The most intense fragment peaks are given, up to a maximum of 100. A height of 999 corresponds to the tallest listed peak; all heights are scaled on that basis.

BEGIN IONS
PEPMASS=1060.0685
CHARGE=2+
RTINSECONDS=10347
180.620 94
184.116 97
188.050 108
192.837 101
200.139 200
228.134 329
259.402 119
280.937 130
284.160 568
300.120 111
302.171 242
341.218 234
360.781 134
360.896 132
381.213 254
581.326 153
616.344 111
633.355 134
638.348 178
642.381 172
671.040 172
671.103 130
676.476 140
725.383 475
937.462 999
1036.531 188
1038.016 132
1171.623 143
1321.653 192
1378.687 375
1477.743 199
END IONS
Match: STLLNIVGGLDVPDSGTVSFK, 0.99
Mods: none
Monoisotopic mass: 2118.1208 Da
Precursor mass error: +0.8 ppm
Backbone bonds with an ion: 10 of 20
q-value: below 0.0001
Protein: ABC transporter, ATP-binding protein (CT0953, Q8KDU1)
Protein positions: 55-75
Peak annotations:
* 937.462 = y9+
* 284.160 = b3-H2O+
* 725.383 = y7+
* 1378.687 = y14+
* 228.134 = int(LN)
* 381.213 = y3+
* 302.171 = b3+
* 341.218 = int(LLN)
* 200.139 = int(LN-CO)
* 1477.743 = y15+
* 1321.653 = y13+
* 1036.531 = y10+
* 638.348 = y6+
* 642.381 = b6+
* 581.326 = y5+
* 300.120 = int(PDS)

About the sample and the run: The biological source of the sample is Chlorobaculum tepidum TLS. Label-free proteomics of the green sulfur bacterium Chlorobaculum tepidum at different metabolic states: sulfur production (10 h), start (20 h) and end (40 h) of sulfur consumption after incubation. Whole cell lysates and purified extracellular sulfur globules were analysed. The proteins had been digested by trypsin. Fragmentation: HCD.